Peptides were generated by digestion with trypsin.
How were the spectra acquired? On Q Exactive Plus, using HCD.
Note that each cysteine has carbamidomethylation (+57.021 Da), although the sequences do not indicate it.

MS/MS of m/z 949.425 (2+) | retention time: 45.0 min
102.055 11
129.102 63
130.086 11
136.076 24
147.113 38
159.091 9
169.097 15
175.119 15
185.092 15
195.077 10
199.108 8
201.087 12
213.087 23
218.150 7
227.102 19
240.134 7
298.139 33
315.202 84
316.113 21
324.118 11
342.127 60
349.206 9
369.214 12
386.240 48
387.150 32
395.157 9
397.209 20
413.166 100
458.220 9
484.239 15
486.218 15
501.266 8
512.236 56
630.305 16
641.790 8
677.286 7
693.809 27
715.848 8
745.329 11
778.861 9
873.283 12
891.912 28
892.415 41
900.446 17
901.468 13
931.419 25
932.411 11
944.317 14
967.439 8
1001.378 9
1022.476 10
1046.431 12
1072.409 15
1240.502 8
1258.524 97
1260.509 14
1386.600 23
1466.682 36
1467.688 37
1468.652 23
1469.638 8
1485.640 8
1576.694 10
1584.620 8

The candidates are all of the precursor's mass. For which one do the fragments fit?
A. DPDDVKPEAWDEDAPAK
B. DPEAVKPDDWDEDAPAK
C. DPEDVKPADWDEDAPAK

B = DPEAVKPDDWDEDAPAK.

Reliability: 99%
Fragment annotation:
mz,ion
102.055,Imm-E
129.102,y1-18
130.086,y1-17
147.113,y1
159.091,Imm-W
169.097,int AP
185.092,a2
195.077,b2-18
199.108,int PE-28
201.087,int EA
213.087,b2
218.150,y2
227.102,int PE
240.134,int APA
298.139,int PEA
315.202,y3
316.113,int EDA
324.118,b3-18
342.127,b3
369.214,y4-17
386.240,y4
395.157,b4-18
397.209,int PEAV
413.166,b4
484.239,y5-17
501.266,y5
512.236,b5
630.305,y6
693.809,y12^2
745.329,y7
778.861,y14^2
891.912,y16^2
892.415,y16^2 isotope
931.419,y8
967.439,b9
1046.431,y9
1240.502,y11-18
1258.524,y11
1386.600,y12
1467.688,y13-18
1468.652,y13-17